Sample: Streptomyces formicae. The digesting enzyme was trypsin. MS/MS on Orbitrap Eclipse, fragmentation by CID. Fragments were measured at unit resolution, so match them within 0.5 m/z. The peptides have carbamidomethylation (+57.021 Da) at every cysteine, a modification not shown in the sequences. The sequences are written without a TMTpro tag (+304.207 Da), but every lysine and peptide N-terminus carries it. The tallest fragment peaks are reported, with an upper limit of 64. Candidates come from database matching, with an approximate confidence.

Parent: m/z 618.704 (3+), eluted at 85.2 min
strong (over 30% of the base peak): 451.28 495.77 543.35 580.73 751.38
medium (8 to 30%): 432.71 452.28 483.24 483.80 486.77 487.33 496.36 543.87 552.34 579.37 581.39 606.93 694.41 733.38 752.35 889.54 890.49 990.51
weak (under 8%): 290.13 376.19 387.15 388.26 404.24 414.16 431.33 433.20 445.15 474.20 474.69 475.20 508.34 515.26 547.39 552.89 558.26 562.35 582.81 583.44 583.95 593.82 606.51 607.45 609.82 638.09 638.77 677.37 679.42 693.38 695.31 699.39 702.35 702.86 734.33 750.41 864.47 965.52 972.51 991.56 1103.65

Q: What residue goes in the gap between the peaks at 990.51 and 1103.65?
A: They sit 113.14 apart, and that matches leucine or isoleucine (L/I) (residue mass 113.08).

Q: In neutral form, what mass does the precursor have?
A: By the relation M = (m/z − 1.00728) × 3, M is 1853.090 Da.

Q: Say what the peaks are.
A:
451.28 y1+ +K
579.37 y2+ +Q
694.41 y3+ +D
751.38 y4+ +G
864.47 y5+ +L
432.71 y5++
965.52 y6+ +T
483.24 y6++
404.24 b1+ +V
679.42 b4+ +AFG
889.54 b6+ +PI
990.51 b7+ +T
495.77 b7++
1103.65 b8+ +L
552.34 b8++
580.73 b9++ +G
702.35 b11++ +DQ
562.35 y2-NH3+
677.37 y3-NH3+
733.38 y4-H2O+
486.77 b7-H2O++
543.35 b8-H2O++
452.28 y1+ iso1
695.31 y3+ iso1
752.35 y4+ iso1
890.49 b6+ iso1
991.56 b7+ iso1

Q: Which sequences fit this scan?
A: VAFGPITLGDQK
Conf.: 99%

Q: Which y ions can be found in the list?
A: y1, y2, y3, y4, y5 and y6.

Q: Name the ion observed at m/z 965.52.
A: The peak at m/z 965.52 comes from y6+, that is, the last 6 residues (TLGDQK), charge 1+.